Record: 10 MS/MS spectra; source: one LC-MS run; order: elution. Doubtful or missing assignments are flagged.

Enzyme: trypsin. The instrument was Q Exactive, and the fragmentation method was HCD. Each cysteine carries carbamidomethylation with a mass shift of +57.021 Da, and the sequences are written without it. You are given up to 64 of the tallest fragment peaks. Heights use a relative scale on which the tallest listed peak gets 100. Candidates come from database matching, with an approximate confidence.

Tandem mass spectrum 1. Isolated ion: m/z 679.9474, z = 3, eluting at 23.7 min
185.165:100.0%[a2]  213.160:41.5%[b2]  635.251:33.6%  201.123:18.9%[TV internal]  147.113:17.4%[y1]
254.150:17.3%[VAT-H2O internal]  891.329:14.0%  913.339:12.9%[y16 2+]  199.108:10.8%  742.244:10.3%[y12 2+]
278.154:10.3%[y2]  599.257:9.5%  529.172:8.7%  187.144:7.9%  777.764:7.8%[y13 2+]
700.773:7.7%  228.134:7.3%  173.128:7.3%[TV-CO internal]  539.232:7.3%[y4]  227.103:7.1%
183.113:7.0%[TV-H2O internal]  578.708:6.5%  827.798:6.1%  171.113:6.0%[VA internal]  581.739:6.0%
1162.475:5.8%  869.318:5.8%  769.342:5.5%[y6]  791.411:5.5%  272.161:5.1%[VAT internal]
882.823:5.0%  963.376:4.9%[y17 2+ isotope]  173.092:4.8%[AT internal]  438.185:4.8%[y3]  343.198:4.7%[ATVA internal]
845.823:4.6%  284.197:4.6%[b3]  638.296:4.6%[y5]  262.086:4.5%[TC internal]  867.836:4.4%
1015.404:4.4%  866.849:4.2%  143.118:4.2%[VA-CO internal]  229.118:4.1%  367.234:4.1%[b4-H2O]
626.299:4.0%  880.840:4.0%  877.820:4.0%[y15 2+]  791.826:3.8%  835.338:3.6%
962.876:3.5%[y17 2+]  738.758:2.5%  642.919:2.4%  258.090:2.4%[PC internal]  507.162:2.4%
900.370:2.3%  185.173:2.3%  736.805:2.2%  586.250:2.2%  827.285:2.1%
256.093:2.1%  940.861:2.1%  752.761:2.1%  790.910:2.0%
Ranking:
  IVATVAPCCSGDMVTCMK, carrying a calcium ion in place of two protons (+37.947 Da) at an undetermined site - 90%

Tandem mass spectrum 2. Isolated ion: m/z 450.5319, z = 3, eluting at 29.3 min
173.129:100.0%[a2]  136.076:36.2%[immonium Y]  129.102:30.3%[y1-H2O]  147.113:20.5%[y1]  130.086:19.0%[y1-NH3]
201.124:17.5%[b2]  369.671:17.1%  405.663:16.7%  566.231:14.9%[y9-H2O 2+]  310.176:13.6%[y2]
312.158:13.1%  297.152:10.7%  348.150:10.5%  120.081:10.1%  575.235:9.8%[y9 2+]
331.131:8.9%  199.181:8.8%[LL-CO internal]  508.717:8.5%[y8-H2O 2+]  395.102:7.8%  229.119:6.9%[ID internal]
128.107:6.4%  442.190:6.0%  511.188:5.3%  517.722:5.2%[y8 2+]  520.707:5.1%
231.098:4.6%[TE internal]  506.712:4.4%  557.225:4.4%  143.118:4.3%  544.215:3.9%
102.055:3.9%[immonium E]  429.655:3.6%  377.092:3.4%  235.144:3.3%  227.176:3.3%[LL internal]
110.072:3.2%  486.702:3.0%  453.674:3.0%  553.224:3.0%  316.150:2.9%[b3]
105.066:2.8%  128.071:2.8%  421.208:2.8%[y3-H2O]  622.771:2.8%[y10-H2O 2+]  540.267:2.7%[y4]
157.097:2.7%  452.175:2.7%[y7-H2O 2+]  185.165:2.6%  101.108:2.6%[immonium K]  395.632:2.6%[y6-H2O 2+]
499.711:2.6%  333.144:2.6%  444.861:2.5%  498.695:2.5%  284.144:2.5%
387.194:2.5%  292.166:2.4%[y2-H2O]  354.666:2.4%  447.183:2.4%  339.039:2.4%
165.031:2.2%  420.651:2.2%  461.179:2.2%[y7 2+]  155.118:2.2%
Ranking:
  SIDLLDDTEYK and a calcium ion in place of two protons (+37.947 Da), position not fixed by the fragments - 90%

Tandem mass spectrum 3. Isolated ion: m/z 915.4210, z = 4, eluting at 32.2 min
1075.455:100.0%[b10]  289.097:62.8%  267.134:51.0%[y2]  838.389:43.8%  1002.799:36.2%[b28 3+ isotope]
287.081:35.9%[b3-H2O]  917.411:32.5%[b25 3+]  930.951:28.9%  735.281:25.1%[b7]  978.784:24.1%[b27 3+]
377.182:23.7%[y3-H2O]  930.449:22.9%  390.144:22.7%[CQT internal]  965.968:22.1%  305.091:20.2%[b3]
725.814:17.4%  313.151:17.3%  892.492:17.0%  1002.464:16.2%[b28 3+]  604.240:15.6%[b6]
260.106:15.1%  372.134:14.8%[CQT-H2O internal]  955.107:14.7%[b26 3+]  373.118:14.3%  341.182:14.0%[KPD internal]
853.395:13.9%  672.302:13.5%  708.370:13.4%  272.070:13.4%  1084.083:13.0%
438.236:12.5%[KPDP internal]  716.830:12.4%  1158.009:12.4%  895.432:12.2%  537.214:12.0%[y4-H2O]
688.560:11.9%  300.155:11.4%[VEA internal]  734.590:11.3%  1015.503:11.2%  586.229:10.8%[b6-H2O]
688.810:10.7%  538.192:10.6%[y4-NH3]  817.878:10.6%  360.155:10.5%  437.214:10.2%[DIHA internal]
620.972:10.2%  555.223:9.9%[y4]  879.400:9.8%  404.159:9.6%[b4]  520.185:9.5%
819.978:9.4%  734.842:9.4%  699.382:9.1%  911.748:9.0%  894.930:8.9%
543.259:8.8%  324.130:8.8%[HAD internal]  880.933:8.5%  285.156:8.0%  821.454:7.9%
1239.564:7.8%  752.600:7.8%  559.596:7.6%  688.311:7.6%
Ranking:
  GSCVEAMKPDPKPDGLSEHYDIHADIAAVCQTF - 90%

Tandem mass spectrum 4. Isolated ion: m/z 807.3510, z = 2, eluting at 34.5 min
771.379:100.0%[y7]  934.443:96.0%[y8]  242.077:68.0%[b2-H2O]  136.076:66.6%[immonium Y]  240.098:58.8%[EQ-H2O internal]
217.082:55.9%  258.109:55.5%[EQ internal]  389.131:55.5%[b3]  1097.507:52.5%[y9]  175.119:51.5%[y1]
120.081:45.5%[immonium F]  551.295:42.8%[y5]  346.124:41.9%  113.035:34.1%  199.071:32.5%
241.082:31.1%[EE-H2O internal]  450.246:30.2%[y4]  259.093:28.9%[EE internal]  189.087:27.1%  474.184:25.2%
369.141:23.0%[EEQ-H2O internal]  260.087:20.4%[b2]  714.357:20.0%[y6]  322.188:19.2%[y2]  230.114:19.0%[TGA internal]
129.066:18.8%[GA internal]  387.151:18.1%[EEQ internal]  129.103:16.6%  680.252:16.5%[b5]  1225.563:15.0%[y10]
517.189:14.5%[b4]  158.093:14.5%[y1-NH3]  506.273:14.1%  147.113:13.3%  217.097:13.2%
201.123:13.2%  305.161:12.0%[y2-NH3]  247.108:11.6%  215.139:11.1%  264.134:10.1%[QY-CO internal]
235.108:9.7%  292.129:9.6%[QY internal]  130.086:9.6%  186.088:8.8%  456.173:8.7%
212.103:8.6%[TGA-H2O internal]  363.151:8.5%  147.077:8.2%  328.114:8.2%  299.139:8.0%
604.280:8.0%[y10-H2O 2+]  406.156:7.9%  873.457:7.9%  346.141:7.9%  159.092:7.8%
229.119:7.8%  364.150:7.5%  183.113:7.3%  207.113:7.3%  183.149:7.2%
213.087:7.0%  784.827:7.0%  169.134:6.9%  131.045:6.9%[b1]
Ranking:
  [Carbamyl]-SEEQYYGYTGAFR - 90%

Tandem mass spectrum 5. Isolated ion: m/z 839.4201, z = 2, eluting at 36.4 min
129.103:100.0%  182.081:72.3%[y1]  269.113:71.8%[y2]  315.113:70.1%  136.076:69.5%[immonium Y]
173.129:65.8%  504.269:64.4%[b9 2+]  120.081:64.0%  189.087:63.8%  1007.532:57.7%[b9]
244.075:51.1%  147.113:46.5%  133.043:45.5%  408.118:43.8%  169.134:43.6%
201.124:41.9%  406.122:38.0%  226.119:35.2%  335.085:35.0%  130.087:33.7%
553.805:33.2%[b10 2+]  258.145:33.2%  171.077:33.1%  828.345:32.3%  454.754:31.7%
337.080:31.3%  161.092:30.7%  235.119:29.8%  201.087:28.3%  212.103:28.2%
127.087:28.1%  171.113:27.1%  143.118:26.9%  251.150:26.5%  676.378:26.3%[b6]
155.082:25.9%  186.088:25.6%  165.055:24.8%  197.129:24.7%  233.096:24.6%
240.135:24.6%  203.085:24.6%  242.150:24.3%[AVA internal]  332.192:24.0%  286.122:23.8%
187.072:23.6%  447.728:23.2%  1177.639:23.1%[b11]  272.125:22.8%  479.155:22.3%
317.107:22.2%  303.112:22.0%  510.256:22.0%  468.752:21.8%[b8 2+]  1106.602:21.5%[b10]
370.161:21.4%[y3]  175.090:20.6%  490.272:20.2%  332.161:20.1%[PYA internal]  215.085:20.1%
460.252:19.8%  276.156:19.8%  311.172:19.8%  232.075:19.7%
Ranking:
  LPHLTNPYAVAMTSY - 99%

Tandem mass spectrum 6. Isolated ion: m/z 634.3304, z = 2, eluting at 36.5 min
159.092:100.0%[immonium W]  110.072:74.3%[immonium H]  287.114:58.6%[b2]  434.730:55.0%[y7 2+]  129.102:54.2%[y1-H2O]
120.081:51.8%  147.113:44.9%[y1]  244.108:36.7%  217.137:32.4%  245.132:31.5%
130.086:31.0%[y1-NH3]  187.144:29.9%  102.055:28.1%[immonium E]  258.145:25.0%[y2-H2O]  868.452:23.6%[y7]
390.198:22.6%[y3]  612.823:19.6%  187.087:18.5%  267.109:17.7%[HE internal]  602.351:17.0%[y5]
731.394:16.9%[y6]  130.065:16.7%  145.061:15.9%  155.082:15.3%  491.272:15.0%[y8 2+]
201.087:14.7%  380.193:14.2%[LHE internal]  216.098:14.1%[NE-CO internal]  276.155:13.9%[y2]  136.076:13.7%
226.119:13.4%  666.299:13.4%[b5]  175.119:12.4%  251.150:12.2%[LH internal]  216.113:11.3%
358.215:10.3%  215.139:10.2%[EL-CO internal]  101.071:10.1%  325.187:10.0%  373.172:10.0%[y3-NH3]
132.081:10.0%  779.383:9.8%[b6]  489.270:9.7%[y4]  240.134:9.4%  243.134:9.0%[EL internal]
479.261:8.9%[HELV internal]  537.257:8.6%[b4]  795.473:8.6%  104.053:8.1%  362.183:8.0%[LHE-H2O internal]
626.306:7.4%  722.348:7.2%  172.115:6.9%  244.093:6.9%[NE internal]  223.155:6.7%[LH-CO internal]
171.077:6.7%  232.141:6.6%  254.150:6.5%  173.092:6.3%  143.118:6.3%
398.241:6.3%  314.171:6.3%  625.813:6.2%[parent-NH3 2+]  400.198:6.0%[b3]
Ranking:
  [Carbamyl]-GWLHELVNEK - 85%
  something else - 15%

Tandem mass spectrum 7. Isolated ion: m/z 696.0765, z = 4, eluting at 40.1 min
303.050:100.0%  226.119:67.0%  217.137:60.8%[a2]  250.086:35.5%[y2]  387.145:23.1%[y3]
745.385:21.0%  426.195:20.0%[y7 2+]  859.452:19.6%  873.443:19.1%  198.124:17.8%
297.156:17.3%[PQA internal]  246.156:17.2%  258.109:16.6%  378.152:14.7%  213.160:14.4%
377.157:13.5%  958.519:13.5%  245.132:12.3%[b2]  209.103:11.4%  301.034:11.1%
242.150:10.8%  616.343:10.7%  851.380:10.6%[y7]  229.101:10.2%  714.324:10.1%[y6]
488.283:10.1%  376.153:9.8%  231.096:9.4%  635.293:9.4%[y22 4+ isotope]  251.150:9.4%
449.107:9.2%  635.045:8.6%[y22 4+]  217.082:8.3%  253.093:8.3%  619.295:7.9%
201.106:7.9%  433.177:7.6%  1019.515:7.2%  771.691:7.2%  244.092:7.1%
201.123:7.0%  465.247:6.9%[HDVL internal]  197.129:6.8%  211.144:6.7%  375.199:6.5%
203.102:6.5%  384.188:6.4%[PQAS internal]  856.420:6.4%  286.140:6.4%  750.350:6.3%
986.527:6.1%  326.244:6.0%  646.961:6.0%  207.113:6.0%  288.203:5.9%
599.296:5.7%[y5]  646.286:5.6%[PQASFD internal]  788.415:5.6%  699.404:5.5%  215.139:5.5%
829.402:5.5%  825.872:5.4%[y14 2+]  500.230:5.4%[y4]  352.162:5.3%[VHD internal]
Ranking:
  IMPQASFDQLHM[Oxidation]VSETVHDVLHAC - 90%

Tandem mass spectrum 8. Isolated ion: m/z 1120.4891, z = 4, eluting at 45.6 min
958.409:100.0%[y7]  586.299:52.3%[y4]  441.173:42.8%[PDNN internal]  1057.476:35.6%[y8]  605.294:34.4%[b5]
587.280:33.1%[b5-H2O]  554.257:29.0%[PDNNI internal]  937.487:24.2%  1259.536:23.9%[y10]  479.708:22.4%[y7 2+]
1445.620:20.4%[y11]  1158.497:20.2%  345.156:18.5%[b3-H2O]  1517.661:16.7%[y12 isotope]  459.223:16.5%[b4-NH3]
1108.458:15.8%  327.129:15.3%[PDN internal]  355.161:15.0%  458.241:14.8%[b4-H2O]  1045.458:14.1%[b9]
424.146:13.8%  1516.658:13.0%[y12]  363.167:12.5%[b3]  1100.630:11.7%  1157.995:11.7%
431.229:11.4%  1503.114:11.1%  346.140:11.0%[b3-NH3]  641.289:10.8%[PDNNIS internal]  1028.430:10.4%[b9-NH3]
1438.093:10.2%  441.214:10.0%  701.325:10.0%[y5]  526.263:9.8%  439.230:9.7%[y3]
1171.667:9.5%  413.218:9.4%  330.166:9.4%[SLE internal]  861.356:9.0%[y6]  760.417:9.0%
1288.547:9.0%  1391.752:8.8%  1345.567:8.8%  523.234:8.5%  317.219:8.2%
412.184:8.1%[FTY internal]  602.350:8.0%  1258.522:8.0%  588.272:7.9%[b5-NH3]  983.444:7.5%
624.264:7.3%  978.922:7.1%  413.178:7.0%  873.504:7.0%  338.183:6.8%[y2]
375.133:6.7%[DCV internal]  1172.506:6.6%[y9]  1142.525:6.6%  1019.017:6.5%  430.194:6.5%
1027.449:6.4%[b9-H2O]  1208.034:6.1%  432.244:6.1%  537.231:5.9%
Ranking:
  QFSLEPDNNISGGVEGEDCVVM[Oxidation]ESNTHAWSDVPCDFTYR via the M+1 peak - 70%
  QFSLEPDNNISGGVEGEDCVVM[Oxidation]ESN[Deamidated]THAWSDVPCDFTYR - 15%
The 1 Da shift has two readings: isotope or deamidation.

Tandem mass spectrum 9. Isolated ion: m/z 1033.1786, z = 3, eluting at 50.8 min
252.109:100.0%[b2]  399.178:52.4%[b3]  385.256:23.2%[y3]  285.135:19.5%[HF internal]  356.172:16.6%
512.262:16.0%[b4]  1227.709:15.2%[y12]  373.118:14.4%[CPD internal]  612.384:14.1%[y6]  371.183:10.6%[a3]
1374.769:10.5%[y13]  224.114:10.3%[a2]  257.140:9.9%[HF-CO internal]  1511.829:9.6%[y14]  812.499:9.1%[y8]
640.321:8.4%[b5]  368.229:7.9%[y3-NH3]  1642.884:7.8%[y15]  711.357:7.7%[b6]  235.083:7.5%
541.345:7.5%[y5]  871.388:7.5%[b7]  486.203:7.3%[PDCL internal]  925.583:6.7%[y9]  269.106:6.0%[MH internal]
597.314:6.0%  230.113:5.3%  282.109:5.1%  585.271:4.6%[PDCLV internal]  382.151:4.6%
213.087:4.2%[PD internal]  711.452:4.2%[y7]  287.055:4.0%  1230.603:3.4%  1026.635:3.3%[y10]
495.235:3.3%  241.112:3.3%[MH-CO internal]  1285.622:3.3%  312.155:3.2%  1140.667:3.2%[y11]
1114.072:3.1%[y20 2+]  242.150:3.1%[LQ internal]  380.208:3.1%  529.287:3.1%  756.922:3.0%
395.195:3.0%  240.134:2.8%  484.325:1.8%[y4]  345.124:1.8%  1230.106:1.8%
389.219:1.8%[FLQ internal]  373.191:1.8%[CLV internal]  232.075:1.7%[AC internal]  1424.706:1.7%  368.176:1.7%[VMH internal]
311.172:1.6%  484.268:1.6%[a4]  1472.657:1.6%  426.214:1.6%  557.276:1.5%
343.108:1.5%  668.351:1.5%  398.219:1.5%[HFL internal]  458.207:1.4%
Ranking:
  [Carbamyl]-AHFLQACPDCLVMHFSNTITVAGVPIR - 90%

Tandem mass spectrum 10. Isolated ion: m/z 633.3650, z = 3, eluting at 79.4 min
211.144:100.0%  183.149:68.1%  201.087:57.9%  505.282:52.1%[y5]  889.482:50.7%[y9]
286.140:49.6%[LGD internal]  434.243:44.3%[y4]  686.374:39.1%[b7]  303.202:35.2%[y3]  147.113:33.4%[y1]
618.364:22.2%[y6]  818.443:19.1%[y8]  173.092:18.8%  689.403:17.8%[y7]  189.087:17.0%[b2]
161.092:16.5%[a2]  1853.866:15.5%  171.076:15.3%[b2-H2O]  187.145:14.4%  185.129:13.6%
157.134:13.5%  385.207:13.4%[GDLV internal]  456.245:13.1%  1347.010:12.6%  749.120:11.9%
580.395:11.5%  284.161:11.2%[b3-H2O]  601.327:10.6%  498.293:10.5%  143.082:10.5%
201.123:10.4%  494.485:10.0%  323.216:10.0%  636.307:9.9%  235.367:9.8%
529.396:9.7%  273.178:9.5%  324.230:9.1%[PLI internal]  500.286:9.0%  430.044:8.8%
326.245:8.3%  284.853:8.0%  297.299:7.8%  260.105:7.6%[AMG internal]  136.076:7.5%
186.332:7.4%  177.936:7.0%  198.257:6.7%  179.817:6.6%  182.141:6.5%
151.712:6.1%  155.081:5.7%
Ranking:
  STLGDLVPLIAEALAMGVK - 99%